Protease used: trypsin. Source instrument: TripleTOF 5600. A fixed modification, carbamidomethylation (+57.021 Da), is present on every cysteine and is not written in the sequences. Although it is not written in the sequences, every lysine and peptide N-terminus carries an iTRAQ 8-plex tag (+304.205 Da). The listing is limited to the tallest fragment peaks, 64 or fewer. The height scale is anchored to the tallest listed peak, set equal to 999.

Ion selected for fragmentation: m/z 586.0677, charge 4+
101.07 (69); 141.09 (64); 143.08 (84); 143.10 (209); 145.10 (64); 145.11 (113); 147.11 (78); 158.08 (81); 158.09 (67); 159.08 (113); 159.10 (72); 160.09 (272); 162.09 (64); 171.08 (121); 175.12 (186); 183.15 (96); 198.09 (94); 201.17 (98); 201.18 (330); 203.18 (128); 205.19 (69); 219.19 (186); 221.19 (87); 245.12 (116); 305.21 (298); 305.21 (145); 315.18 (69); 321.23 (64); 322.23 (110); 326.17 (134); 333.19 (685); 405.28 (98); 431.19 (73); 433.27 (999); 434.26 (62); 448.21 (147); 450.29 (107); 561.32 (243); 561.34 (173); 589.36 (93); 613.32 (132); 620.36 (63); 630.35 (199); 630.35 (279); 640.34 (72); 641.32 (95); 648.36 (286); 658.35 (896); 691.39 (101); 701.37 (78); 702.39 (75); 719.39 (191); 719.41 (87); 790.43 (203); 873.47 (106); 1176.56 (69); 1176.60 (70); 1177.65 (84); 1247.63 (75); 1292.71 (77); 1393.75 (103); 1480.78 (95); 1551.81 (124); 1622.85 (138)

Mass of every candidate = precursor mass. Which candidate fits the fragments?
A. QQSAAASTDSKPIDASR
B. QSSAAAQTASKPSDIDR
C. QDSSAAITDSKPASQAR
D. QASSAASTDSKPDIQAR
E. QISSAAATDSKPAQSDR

Option A: QQSAAASTDSKPIDASR.

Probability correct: 99%
Peak assignments:
| m/z | ion |
|---|---|
| 101.07 | imm Q |
| 143.08 | internal AA |
| 158.09 | y1-NH3 |
| 159.08 | internal SA |
| 175.12 | y1 |
| 245.12 | y2-NH3 |
| 305.21 | tag ion |
| 315.18 | y3-H2O |
| 326.17 | internal PID |
| 333.19 | y3 |
| 405.28 | a1 |
| 431.19 | y4-NH3 |
| 433.27 | b1 |
| 448.21 | y4 |
| 561.32 | b2 |
| 620.36 | a3 |
| 630.35 | b3-H2O |
| 640.34 | y6-H2O |
| 641.32 | y6-NH3 |
| 648.36 | b3 |
| 658.35 | y6 |
| 701.37 | b4-H2O |
| 719.39 | b4 |
| 790.43 | b5 |
| 1177.65 | y8 |
| 1292.71 | y9 |
| 1393.75 | y10 |
| 1480.78 | y11 |
| 1551.81 | y12 |
| 1622.85 | y13 |